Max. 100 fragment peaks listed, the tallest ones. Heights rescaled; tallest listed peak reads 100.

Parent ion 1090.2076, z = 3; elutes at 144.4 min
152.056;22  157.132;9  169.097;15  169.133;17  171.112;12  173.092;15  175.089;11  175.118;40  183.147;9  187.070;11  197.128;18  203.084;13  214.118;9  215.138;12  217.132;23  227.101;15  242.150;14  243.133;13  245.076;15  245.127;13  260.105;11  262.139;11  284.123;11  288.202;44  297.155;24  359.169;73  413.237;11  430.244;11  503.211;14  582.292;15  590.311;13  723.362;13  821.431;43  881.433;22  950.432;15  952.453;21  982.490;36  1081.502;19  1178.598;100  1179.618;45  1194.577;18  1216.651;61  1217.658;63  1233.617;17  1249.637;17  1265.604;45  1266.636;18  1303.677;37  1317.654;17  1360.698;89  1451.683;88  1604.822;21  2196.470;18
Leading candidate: MAGLEAEIHELAGEPFNVGSPAQVGEILFDK (confidence 90%)
Mods: none
Chemical formula: C146H226N36O47S
Calculated mass: 3267.6122 Da
Mass error: -3.4 ppm
Backbone bonds with an ion: 12 of 30
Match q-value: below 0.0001
Organism: Ruegeria pomeroyi
Residues the ladder does not order: M1-A2, L4-H9, G13-E14, P15-V18, P21-V24, G25-F29, D30-K31
Marked peaks: 262.139 y2, 821.431 y7, 1216.651 y11, 1303.677 y12, 1360.698 y13, 203.084 b2, 260.105 b3, 952.453 b9, 1081.502 b10, 1194.577 b11, 1265.604 b12, 1451.683 b14, 175.089 a2, 242.150 int(AGL), 284.123 int(GEP), 297.155 int(PAQ), 359.169 int(PFN), 413.237 int(GEIL), 1217.658 y11 13C

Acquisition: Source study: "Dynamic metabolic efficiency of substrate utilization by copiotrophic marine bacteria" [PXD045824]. Species listed for the study: Alteromonas macleodii and Ruegeria pomeroyi DSS-3. The sample: strain: DSS-3; material: cells; medium: glucose + acetate. Enzyme: trypsin. The measurements were made on Orbitrap Fusion.